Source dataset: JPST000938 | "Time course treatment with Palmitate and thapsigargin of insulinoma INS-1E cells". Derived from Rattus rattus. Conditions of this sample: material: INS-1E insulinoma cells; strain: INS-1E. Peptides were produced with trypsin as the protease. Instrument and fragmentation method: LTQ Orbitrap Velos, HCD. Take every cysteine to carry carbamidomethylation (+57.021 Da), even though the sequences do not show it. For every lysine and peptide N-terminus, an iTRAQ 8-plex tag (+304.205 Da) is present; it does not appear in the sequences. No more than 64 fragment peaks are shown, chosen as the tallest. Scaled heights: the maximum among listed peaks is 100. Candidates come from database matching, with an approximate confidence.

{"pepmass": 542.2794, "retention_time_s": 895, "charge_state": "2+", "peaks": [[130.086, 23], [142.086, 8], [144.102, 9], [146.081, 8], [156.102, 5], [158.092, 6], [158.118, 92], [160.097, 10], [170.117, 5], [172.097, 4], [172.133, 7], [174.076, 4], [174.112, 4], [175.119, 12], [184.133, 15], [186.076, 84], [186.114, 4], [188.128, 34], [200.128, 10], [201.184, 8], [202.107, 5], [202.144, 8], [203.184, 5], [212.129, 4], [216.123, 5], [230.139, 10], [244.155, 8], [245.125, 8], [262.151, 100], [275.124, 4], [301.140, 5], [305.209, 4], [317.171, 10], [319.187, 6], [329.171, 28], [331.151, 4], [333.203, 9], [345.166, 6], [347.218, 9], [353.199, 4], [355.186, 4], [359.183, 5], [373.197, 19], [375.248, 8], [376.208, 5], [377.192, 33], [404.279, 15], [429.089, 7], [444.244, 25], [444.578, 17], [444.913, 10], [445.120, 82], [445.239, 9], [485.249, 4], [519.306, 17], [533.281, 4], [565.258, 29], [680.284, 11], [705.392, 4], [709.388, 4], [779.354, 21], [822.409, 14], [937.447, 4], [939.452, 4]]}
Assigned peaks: 158.092 (y1-NH3) | 175.119 (y1) | 245.125 (y2-NH3) | 262.151 (y2) | 305.209 (whole tag) | 404.279 (b1) | 519.306 (b2) | 533.281 (parent-H2O^2) | 565.258 (y5) | 680.284 (y6) | 822.409 (b5)
Potential peptides:
- VDSTDSR (90%)
PTMs: only the fixed ones
Cleavages seen: 4 of 6
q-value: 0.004
Observed mass: 1082.544 Da
Residues the ladder does not order: S3-D5